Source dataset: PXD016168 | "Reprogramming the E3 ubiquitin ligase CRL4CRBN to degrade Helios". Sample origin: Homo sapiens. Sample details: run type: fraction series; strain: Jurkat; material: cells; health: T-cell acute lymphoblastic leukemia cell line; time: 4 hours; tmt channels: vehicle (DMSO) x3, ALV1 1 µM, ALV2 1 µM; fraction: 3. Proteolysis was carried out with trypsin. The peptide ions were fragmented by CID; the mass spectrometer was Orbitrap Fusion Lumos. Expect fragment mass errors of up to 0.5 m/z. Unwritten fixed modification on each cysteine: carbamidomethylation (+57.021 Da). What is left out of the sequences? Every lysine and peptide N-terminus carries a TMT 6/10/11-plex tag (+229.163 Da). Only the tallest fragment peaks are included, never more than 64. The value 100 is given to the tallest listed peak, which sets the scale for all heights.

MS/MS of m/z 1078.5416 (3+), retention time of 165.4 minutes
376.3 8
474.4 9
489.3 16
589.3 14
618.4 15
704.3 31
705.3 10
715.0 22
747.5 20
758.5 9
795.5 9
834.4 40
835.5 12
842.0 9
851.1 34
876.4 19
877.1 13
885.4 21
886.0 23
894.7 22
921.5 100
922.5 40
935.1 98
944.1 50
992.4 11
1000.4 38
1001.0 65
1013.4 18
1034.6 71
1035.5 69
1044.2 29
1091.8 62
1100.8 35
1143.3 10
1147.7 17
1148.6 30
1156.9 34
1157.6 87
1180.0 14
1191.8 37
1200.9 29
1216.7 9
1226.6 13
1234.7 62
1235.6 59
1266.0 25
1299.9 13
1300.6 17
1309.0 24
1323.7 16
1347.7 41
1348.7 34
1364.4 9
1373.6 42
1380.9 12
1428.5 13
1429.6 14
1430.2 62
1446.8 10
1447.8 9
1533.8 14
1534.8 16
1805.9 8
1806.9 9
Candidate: EDDDGDHSSLQSGQSVISLLSSEELK (99%)
Molecular formula: C129[13C]8H223N33[15N]2O54
Calculated mass: 3232.5989 Da
Mass error: +1.3 ppm
Matched intensity: 77%
Backbone bonds with an ion: 20 of 25
Protein's organism: Homo sapiens
Observed mass: 3232.603 Da
Order not fixed by the main ion series: E1-D2, G5-D6, S8-L10, G13-Q14
Peaks accounted for: 376.3 = y1, 474.4 = b2, 489.3 = y2, 589.3 = b3, 618.4 = y3, 704.3 = b4, 705.3 = b4 13C, 715.0 = b11 2+, 747.5 = y4, 758.5 = b12 2+, 834.4 = y5, 835.5 = y5 13C, 842.0 = b14-H2O 2+, 851.1 = b14 2+, 876.4 = b6, 885.4 = b15-H2O 2+, 894.7 = b15 2+ or y15-H2O 2+, 921.5 = y6, 922.5 = y6 13C, 935.1 = b16-H2O 2+, 944.1 = b16 2+, 1000.4 = b17 2+, 1013.4 = b7, 1034.6 = y7, 1044.2 = b18 2+, 1100.8 = b19 2+, 1147.7 = y8, 1157.6 = b20 2+, 1180.0 = y20 2+, 1200.9 = b21 2+, 1216.7 = y9-H2O, 1234.7 = y9, 1235.6 = y9 13C, 1266.0 = y22 2+, 1300.6 = b10, 1309.0 = b23 2+, 1323.7 = y23 2+, 1347.7 = y10, 1348.7 = y10 13C, 1373.6 = b24 2+, 1380.9 = y24 2+, 1428.5 = b11, 1430.2 = b25 2+, 1446.8 = y11, 1447.8 = y11 13C, 1533.8 = y12, 1534.8 = y12 13C, 1805.9 = y15, 1806.9 = y15 13C